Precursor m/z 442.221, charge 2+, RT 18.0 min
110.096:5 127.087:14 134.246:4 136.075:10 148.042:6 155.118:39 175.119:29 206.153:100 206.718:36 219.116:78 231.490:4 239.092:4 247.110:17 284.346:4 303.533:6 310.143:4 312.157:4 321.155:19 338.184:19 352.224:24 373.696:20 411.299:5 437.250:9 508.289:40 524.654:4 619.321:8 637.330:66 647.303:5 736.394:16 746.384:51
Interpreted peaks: 175.119 y1; 338.184 y2; 437.250 y3; 508.289 y4; 637.330 y5; 736.394 y6; 247.110 b2; 321.155 y2-NH3; 619.321 y5-H2O; 312.157 b3-CH4SO; 219.116 a2; 136.075 imm(Y)
Best hit: M(ox)VEAVYR (confident, 99%)
Modified residues: oxidation on M1
Calculated monoisotopic mass: 882.4269 Da
Share of listed intensity explained: 48%

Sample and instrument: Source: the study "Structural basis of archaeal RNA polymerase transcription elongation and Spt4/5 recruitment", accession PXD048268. The sample originates from Pyrococcus furiosus. Recorded for this sample: material: His-tag affinity eluate from cell lysate; genotype: His-tagged rpoD (RNA polymerase subunit D); treatment: pulldown bait: His-tagged RNA polymerase; time: 12 hours growth; medium: half-strength SME with yeast extract, peptone, pyruvate; setting: 95 °C, anaerobic. Protease used: trypsin. Acquisition was done on Q Exactive HF.